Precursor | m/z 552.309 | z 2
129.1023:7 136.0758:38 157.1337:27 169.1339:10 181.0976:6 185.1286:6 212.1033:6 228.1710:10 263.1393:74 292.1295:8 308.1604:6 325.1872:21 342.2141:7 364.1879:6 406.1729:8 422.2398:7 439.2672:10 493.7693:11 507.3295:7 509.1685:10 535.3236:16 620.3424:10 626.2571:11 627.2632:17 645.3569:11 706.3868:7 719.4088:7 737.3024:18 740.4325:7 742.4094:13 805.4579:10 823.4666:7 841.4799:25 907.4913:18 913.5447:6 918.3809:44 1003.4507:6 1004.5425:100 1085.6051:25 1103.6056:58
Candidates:
1. VPSTVQKTPF, probability 0.99
Modified residues: none; Molecular formula: C51H82N12O15; Intensity explained: 48%; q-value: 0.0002; Species: Homo sapiens; Observed mass: 1102.603 Da; Order taken from the database: S3-T4, Q6-K7, P9-F10
Peak labels:
- 169.1339: a2
- 263.1393: y2
- 364.1879: y3
- 493.7693: y9-H2O++
- 620.3424: y5
- 719.4088: y6
- 740.4325: b7
- 823.4666: b8-H2O
- 841.4799: b8
- 907.4913: y8
- 1004.5425: y9
- 1103.6056: precursor

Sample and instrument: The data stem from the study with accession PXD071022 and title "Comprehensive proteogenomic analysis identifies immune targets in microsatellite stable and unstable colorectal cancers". Organism(s): Homo sapiens. The peptides were measured without protease digestion. Measured on Orbitrap Ascend.